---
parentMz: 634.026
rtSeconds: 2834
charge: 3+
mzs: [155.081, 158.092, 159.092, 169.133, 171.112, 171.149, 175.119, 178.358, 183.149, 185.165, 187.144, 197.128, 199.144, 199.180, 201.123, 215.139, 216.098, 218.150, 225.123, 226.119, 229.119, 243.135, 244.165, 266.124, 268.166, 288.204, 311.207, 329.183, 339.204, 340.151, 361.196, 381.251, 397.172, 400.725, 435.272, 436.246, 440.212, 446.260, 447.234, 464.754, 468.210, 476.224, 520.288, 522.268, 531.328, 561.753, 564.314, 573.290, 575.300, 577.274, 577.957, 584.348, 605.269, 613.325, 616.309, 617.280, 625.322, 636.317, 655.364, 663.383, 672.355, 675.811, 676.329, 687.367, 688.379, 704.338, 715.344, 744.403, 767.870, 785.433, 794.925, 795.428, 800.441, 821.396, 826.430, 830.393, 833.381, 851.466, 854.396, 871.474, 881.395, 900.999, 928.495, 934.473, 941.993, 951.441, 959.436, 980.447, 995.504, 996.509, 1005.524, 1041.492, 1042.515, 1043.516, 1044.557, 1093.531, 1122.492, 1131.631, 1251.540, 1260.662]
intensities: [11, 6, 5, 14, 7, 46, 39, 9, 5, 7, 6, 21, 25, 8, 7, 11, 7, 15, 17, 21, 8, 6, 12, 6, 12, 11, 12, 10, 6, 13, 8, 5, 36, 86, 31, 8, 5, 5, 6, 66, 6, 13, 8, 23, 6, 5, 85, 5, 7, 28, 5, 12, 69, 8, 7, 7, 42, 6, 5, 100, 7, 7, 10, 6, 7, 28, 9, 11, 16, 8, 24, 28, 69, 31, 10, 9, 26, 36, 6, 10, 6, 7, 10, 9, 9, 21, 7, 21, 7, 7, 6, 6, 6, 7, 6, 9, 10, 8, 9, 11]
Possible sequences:
1. VVITNLESDKLIELDAK | 0.99
Formula: C84H146N20O29; Monoisotopic mass: 1899.0565 Da; Explained intensity: 21%; Cleavages seen: 11 of 16; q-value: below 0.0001; Order not fixed by the main ion series: S8-L11, L14-D15, A16-K17
Ion assignments: a2 (171.149) | b2 (199.144) | y2-17 (201.123) | y2 (218.150) | y4 (446.260) | y5 (575.300) | b12^2 (663.383) | y12^2 (687.367) | y6 (688.379) | y13^2 (744.403) | y14^2 (794.925) | y14^2 isotope (795.428) | y15^2 (851.466) | y16^2 (900.999) | y10 (1131.631) | y11 (1260.662)
Further peaks fit a co-eluting peptide: GLPVALVEYEGEQHGFR, 3+, precursor 634.32. Ions: b2 (171.112) | y1 (175.119) | b3 (268.166) | y7 (830.393) | y8 (959.436) | y9 (1122.492) | y10 (1251.540)

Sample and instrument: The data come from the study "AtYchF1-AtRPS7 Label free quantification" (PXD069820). Organism: Arabidopsis thaliana. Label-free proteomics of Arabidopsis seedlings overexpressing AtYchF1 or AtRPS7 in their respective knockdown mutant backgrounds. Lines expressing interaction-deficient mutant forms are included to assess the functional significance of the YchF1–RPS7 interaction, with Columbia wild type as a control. Total protein from 11-day-old whole seedlings, chloroform-methanol precipitation, urea lysis, DTT/iodoacetamide, overnight tryptic digestion, C18 desalting; label-free LC-MS/MS on an Orbitrap Fusion Lumos. Recorded for this sample: material: whole seedlings; time: 11 days old. The protease used was trypsin. Tandem mass spectra were obtained on Orbitrap Fusion Lumos by means of HCD fragmentation.